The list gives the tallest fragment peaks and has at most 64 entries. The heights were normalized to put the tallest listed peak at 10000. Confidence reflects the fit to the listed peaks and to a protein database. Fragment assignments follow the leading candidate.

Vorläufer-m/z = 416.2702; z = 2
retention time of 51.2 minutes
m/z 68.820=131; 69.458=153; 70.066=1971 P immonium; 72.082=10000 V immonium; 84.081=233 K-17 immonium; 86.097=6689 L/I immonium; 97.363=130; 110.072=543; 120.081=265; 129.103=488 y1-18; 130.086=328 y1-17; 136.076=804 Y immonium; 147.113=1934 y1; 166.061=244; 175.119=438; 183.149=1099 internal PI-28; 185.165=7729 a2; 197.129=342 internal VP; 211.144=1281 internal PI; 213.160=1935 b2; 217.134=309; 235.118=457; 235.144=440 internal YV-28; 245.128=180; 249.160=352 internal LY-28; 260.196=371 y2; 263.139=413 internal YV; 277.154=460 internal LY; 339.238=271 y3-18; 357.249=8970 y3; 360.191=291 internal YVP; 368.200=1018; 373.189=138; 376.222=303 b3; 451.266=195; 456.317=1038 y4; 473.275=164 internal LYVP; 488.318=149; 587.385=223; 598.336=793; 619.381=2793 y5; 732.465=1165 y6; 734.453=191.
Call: VLYVPIK
Confidence: almost certain, 99%
PTMs: none
Calculated monoisotopic mass: 830.5266 Da
Mass error: -0.9 ppm
Intensity explained: 90%
From protein: Lysine--tRNA ligase (lysS, A1B1N2)
Organism: Paracoccus denitrificans
Precursor neutral mass: 830.526 Da
Stretches of unproven order: none

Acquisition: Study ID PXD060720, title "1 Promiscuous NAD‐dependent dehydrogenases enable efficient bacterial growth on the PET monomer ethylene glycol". Sample source (organism): Paracoccus denitrificans SD1. The sample: material: cells. Peptides were produced with trypsin as the protease. The mass spectrometer used was Orbitrap Exploris 480, with HCD as the fragmentation method.